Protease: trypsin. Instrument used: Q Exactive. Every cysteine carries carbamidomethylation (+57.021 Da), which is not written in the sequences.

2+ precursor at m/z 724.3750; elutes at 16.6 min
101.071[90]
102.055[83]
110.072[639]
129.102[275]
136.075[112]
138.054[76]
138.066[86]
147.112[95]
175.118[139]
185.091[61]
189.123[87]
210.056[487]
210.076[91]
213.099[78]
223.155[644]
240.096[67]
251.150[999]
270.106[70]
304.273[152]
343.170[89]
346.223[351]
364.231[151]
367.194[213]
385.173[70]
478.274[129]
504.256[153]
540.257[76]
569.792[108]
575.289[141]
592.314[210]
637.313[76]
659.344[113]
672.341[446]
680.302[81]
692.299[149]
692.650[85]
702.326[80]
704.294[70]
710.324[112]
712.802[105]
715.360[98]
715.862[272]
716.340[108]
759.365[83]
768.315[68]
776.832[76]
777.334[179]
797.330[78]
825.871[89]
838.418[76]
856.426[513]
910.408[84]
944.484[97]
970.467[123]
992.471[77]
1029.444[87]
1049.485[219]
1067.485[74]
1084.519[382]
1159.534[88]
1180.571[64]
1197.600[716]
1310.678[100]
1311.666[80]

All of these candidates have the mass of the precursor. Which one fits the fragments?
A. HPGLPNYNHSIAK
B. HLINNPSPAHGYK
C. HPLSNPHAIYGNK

Option: B; peptide: HLINNPSPAHGYK. Count the b and y ions that match: 2 for A, 17 for B and 2 for C.

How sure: high
Interpreted peaks: 251.150 b2, 1197.600 y11, 223.155 a2, 110.072 H immonium, 856.426 y8, 672.341 y6, 1084.519 y10, 346.223 b3-H2O, 129.102 y1-H2O, 715.862 prec-NH3 2+, 367.194 y3, 592.314 b5, 504.256 y4, 364.231 b3, 575.289 y5, 478.274 b4, 970.467 y9, 136.075 Y immonium, 569.792 b11 2+, 1310.678 y12, 715.360 prec-H2O 2+, 944.484 b9, 147.112 y1, 759.365 y7, 838.418 y8-H2O, 1067.485 y10-NH3, 1180.571 y11-NH3, 185.091 internal PS